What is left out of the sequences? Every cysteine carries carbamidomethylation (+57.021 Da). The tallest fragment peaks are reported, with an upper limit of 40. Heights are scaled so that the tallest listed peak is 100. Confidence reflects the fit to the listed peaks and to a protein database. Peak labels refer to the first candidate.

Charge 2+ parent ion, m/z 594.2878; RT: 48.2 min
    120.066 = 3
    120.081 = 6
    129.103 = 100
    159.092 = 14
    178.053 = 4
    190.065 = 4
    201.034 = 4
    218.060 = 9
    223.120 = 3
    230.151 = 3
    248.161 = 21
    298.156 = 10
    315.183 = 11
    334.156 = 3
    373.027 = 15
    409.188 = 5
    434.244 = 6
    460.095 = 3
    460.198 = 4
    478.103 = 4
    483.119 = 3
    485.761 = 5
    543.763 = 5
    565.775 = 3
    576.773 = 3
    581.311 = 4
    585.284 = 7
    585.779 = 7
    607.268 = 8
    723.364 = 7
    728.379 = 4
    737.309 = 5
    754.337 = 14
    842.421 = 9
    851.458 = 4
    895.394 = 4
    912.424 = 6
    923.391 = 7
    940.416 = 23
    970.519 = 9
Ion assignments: {"y1": 120.07, "imm. F": 120.08, "imm. W": 159.09, "a2": 190.07, "b2": 218.06, "y2-H2O": 230.15, "y2": 248.16, "internal WK": 315.18, "internal FW": 334.16, "internal NFF": 409.19, "y3": 434.24, "b4": 460.20, "y7²⁺": 485.76, "y8²⁺": 565.78, "y4": 581.31, "p-H2O²⁺": 585.28, "p-NH3²⁺": 585.78, "b5": 607.27, "y5": 728.38, "b6-NH3": 737.31, "b6": 754.34, "y6": 842.42, "a7": 912.42, "b7-NH3": 923.39, "b7": 940.42, "y7": 970.52}
Suggested sequence: GCKNFFWKT (99%)
PTMs: only the fixed ones; Chemical formula: C56H78N14O13S; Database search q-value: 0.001; Protein: Somatostatin (SST, P61278); Position in protein: 104-112; Organism: Homo sapiens; Neutral mass: 1186.561 Da; Order not fixed by the main ion series: none

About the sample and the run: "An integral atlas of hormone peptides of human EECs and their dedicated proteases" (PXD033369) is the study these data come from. Source species: Homo sapiens. Sample details: genotype: wild type. Protease: none. Measured on Orbitrap Exploris 480.